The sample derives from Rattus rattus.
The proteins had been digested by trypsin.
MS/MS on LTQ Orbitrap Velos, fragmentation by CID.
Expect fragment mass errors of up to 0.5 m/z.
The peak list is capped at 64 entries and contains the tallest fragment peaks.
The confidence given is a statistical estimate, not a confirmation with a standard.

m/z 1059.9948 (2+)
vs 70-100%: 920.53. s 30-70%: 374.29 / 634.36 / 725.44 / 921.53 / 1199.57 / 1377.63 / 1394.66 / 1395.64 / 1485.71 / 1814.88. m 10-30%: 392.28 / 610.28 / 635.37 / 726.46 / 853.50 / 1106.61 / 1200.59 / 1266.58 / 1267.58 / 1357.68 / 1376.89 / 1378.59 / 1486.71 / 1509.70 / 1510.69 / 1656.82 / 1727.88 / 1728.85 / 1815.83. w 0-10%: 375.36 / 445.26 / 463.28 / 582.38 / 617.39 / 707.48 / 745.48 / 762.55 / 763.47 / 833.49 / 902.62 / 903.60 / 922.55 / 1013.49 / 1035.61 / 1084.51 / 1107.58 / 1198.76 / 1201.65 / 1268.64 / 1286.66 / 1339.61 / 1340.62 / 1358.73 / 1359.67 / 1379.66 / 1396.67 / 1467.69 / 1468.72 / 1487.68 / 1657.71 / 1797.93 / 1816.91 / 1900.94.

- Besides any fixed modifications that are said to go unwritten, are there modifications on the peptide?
  Yes. To be listed: an iTRAQ 8-plex tag on the N-terminus and carbamidomethylation on C6.

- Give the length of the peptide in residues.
  It has 17 residues.

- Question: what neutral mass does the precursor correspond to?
  From (m/z − 1.00728) × 2 we get 2117.975 Da.

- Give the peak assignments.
  392.28 b1
445.26 b2-H2O
463.28 b2
582.38 a3
610.28 b3
617.39 y6-NH3
634.36 y6
635.37 y6 isotope
707.48 b4-H2O
725.44 b4
726.46 b4 isotope
745.48 y7-NH3
762.55 y7
763.47 y7 isotope
833.49 y8
853.50 b5
902.62 y9-H2O
903.60 y9-NH3
920.53 y9
921.53 y9 isotope
1013.49 b6
1035.61 y10
1084.51 b7
1106.61 y11
1107.58 y11 isotope
1199.57 b8
1200.59 b8 isotope
1266.58 y12
1267.58 y12 isotope
1286.66 b9
1339.61 b10-H2O
1357.68 b10
1358.73 b10 isotope
1377.63 y13-NH3
1378.59 y13-NH3 isotope
1394.66 y13
1395.64 y13 isotope
1467.69 b11-H2O
1485.71 b11
1486.71 b11 isotope
1509.70 y14
1510.69 y14 isotope
1656.82 y15
1657.71 y15 isotope
1727.88 y16
1728.85 y16 isotope
1797.93 b15

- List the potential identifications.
  (itraq8)-SAFDQC(cam)ADSAQPGGTFR (confidence 99%)

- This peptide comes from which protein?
  Ubiquitin-protein ligase E3C (Ube3c, D3ZHB7, Rattus norvegicus), residues 71 to 87.

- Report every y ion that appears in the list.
  y6, y7, y8, y9, y10, y11, y12, y13, y14, y15 and y16.

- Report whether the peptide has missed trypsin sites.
  Missed sites: 0.

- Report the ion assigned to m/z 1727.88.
  The peak at m/z 1727.88 is assigned to y16, which represents the last 16 residues (AFDQCADSAQPGGTFR), charge 1+.